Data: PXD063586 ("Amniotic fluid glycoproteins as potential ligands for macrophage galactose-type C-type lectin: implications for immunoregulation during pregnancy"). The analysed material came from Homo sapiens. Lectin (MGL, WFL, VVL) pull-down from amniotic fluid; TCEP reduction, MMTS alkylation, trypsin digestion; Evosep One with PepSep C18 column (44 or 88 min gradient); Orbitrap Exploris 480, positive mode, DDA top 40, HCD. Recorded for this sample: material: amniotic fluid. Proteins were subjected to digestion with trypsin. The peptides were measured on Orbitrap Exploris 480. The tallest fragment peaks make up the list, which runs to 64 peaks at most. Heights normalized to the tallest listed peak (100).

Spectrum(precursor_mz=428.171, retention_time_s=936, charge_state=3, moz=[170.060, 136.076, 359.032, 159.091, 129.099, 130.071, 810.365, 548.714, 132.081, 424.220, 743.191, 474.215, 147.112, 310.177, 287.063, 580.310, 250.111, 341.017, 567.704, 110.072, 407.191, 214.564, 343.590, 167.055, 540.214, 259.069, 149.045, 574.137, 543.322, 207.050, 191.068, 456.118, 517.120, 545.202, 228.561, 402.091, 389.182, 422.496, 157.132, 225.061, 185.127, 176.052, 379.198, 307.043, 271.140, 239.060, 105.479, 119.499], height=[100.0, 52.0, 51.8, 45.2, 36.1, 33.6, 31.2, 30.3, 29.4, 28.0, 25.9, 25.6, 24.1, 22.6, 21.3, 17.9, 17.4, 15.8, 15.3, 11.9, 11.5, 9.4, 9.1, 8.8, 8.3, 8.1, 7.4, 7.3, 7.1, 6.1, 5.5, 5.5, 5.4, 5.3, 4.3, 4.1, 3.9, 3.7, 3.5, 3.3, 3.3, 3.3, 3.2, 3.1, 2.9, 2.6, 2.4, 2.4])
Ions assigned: 136.076 Imm-Y | 159.091 Imm-W | 810.365 y7 | 548.714 y9++ | 424.220 y3 | 743.191 b6-NH3 | 474.215 y8++ | 147.112 y1 | 310.177 y2 | 287.063 internal-C[Methylthio]H | 580.310 y5 | 110.072 Imm-H | 407.191 y3-NH3 | 343.590 b5-NH3++ | 259.069 internal-C[Methylthio]H-CO | 517.120 internal-C[Methylthio]HDN[Deamidated] | 402.091 internal-C[Methylthio]HD | 422.496 precursor-NH3+++ | 271.140 internal-GVN
First choice: WC[Methylthio]HDN[Deamidated]GVNYK 95%
Mods: methylthio (MMTS) blocking on C2 and deamidation on N5
Chemical formula: C55H75N15O17S2
Monoisotopic mass: 1281.4907 Da
Stretches of unproven order: D4-N5, G6-V7